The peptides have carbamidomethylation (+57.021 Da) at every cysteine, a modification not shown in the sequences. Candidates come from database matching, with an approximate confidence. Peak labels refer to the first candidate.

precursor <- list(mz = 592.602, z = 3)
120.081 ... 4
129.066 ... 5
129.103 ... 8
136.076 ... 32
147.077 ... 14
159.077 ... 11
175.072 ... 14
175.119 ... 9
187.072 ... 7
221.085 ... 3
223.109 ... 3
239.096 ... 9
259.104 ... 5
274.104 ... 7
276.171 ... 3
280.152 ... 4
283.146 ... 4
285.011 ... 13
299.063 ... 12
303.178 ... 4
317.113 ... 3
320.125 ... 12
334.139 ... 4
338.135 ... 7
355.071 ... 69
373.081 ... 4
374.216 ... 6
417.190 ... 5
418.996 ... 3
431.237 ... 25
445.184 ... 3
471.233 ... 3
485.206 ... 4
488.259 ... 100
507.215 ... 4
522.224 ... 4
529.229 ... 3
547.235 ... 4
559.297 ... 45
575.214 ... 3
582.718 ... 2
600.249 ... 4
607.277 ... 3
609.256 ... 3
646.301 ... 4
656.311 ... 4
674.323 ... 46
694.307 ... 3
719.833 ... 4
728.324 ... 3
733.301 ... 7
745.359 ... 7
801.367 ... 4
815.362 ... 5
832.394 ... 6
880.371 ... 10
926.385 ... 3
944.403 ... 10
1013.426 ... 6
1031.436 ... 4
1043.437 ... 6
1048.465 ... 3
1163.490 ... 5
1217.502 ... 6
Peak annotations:
175.119  y1
303.178  y2
374.216  y3
431.237  y4
488.259  y5
559.297  y6
280.152  y6++
674.323  y7
745.359  y8
832.394  y9
1048.465  y11
1163.490  y12
646.301  y13++
719.833  y14++
801.367  y15++
175.072  b2
338.135  b3
485.206  b4
728.324  b6
815.362  b7
944.403  b8
1031.436  b9
1217.502  b11
609.256  b11++
471.233  y5-NH3
656.311  y7-H2O
320.125  b3-H2O
926.385  b8-H2O
1013.426  b9-H2O
507.215  b9-H2O++
600.249  b11-H2O++
147.077  a2
129.066  int(AG)
159.077  int(SA)
187.072  int(AD)
274.104  int(SAD)
276.171  int(FK)
120.081  F immonium
136.076  Y immonium
Matches:
* SSYFKDSESADAGGAQR (prob. 99%)
PTMs: none
Explained intensity: 70%
Bond coverage: 15 of 16
Species: Homo sapiens
Residues whose order the peaks leave open: none

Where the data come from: The sample is from Homo sapiens. The data were collected using HCD fragmentation.